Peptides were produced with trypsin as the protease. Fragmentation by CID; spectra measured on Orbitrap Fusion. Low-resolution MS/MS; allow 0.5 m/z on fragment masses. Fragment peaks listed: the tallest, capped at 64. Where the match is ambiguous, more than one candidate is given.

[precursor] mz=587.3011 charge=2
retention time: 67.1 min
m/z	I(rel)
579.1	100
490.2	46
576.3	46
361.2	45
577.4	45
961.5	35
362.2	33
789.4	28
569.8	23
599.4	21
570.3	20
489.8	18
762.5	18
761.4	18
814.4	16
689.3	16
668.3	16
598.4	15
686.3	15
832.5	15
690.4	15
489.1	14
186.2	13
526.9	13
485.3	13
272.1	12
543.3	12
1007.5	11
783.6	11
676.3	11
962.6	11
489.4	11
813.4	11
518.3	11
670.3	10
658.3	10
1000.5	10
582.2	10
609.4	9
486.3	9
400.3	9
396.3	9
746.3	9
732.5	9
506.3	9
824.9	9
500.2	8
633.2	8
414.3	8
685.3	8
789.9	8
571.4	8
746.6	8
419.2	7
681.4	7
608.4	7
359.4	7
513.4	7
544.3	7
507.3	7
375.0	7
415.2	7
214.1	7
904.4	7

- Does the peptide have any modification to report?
  Negative.

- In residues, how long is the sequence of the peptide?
  11 residues in total.

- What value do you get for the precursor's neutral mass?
  Mass (neutral) 1172.588 Da, computed as (m/z − 1.00728) × 2.

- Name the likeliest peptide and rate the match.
  AAAEAALSQWR
Probability: 99%

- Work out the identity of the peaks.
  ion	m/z
a3	186.2
b3	214.1
y2	361.2
b5-H2O	396.3
b5	414.3
b6	485.3
y3	489.1
y4	576.3
b7	598.4
b8	685.3
y5	689.3
b9	813.4

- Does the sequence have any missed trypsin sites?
  None were missed.